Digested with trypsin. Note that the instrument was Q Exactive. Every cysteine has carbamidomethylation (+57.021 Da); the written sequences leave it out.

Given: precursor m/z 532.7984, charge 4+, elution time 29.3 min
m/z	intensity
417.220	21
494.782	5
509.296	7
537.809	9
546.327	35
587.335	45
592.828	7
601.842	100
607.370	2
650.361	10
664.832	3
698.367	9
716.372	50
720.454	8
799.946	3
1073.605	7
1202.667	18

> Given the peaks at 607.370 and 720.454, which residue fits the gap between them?
Here the gap is 113.084, a match for leucine or isoleucine (L/I) with its residue mass of 113.084.

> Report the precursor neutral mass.
By the relation M = (m/z − 1.00728) × 4, M is 2127.164 Da.

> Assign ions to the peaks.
{"y4": 417.22, "y6": 587.34, "y7": 716.37, "b5": 607.37, "b6": 720.45, "b9++": 509.30, "b10++": 537.81, "b11": 1202.67, "b11++": 601.84, "b12++": 650.36, "b15++": 799.95, "y7-H2O": 698.37, "b11-H2O++": 592.83}

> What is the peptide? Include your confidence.
1. ITVHRLPAEGQPLEGLQGGR | very high

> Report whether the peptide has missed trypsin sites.
1 left uncut: after R5.

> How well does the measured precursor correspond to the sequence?
Calculation gives m/z 532.7960, hence an error of +4.5 ppm.

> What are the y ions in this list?
y4, y6 and y7.

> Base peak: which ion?
Identity of m/z 601.842: b11++ - the first 11 residues (ITVHRLPAEGQ), charge 2+.